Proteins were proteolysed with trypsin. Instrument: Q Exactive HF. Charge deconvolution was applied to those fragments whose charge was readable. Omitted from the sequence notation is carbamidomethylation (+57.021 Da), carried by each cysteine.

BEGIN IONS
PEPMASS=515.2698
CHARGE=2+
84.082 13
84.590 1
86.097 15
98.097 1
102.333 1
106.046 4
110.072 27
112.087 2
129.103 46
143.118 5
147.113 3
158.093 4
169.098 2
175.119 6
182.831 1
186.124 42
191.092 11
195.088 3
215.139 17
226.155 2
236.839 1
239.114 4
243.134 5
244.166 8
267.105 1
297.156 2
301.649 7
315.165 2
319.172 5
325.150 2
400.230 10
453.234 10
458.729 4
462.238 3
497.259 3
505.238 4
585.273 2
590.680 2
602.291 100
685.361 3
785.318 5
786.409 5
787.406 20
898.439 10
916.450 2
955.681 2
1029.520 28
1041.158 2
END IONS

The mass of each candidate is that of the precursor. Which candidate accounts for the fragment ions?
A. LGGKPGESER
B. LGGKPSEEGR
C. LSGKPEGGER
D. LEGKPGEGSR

The answer is LEGKPGEGSR, option D.

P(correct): 0.99
Identified fragments:
- y6, 602.291
- internal GK, 186.124
- y8, 787.406
- a2, 215.139
- imm. L/I, 86.097
- imm. K-NH3, 84.082
- y9-H2O, 898.439
- y6++, 301.649
- y1, 175.119
- y3, 319.172
- b2, 243.134
- y1-NH3, 158.093
- y9++, 458.729
- y5, 505.238
- imm. R-NH3, 112.087
- internal KP, 226.155
- internal EGK, 315.165
- y9, 916.450
- internal EGK-H2O, 297.156